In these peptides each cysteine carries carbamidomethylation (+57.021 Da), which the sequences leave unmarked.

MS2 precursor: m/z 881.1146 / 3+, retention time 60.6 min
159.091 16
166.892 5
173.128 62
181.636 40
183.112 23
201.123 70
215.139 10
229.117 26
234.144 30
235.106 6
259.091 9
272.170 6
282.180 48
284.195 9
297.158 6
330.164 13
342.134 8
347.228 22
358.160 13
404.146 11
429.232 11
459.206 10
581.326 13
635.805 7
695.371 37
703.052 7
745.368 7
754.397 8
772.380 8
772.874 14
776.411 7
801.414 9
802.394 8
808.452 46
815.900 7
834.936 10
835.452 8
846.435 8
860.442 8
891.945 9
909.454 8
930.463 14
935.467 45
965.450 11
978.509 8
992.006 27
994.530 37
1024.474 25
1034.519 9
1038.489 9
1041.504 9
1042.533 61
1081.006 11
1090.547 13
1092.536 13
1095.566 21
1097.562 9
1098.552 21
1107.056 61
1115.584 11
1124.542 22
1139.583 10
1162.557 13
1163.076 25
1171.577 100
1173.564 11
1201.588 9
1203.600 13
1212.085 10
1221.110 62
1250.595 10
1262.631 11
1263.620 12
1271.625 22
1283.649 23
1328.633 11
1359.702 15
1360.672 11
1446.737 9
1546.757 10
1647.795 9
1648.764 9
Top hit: VTVEETLSDRVESTTWLNSFLSK (high)
Chemical formula: C116H185N29O41
Precursor mass error: -2.4 ppm
Backbone bonds with an ion: 16 of 22
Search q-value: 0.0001
Protein's organism: Saccharomyces cerevisiae
Observed mass: 2640.322 Da
Fragment annotation:
159.091 imm W
173.128 a2
183.112 b2-H2O
201.123 b2
215.139 int(TL)
229.117 int(VE)
234.144 y2
235.106 int(SF)
259.091 int(EE)
282.180 b3-H2O
330.164 int(TVE)
347.228 y3
358.160 int(VEE)
429.232 b4
459.206 int(TVEE)
581.326 y5
695.371 y6
754.397 b7-H2O
808.452 y7
815.900 b15-NH3++
891.945 y15++
935.467 y16++
992.006 y17++
994.530 y8
1042.533 y18++
1095.566 y9
1098.552 y19-NH3++
1107.056 y19++
1162.557 y20-H2O++
1171.577 y20++
1221.110 y21++
1262.631 y22-H2O++
1271.625 y22++
1283.649 y11
1546.757 b14
1647.795 b15

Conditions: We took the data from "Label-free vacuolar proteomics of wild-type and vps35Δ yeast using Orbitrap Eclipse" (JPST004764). The sample was sourced from Saccharomyces cerevisiae. The study asks which proteins, especially retromer cargoes, accumulate in the vacuole when the retromer subunit Vps35 is missing. Vacuoles were isolated from wild-type and vps35 deletion budding yeast grown to stationary phase and compared by label-free proteomics. The sample: strain: BY4741; material: isolated vacuoles; genotype: vps35 deletion; time: stationary phase. The proteins underwent trypsin digestion. Acquired on Orbitrap Eclipse with HCD.